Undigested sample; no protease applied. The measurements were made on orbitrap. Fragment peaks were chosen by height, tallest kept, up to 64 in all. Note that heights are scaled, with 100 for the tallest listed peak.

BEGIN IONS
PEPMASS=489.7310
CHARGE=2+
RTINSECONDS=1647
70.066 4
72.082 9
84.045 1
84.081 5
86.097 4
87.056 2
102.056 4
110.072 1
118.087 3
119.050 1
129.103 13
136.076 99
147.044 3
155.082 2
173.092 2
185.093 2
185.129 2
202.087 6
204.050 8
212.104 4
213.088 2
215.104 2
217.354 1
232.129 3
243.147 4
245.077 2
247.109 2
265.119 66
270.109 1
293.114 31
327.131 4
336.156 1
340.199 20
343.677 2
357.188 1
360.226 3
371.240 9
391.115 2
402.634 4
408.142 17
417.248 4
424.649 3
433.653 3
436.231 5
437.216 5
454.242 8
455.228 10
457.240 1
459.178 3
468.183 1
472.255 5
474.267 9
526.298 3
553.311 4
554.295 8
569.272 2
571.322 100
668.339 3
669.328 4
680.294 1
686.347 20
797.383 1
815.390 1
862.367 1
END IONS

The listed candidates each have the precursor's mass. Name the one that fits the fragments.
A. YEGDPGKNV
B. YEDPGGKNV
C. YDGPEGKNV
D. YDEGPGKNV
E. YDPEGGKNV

Choice B, YEDPGGKNV. b and y ions matched: 8 for A, 11 for B, 5 for C, 7 for D and 6 for E.

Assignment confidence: 99%
Marked peaks:
571.322 y6+
136.076 imm(Y)
265.119 a2+
293.114 b2+
340.199 int. PGGK
686.347 y7+
408.142 b3+
474.267 y5+
72.082 imm(V)
454.242 int. PGGKN
554.295 y6-NH3+
84.081 imm(K-NH3)
70.066 imm(P)
243.147 int. KN
417.248 y4+
669.328 y7-NH3+
212.104 int. PGG
327.131 int. DPGG
102.056 imm(E)
232.129 y2+
118.087 y1+
360.226 y3+
668.339 y7-H2O+
245.077 int. ED
213.088 int. DP
185.093 int. DP-CO
343.677 y7++
87.056 imm(N)
215.104 y2-NH3+
155.082 int. PG
797.383 y8-H2O+
815.390 y8+
84.045 imm(E-H2O)
457.240 y5-NH3+
357.188 int. GGKN
270.109 int. DPG